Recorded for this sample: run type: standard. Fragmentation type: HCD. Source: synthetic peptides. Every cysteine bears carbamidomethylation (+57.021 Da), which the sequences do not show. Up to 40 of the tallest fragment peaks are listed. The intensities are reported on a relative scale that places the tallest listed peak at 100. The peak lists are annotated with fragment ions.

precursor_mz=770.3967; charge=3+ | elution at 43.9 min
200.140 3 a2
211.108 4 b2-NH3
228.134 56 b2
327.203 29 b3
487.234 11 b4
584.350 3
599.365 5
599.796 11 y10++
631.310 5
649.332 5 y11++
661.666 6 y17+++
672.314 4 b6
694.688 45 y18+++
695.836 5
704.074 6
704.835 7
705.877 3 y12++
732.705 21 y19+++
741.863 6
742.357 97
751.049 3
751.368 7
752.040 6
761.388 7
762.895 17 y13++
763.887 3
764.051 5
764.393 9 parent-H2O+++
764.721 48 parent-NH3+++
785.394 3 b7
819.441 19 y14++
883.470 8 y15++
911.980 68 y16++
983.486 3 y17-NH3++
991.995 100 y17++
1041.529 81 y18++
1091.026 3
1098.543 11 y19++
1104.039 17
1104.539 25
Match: INVCGQLNLVCFDKTGTLTR
How sure: confident
PTMs: only the fixed ones
Precursor mass error: +0.6 ppm
Explained intensity: 73%
Bonds covered: 10 of 19
Residues whose order the peaks leave open: C11-R20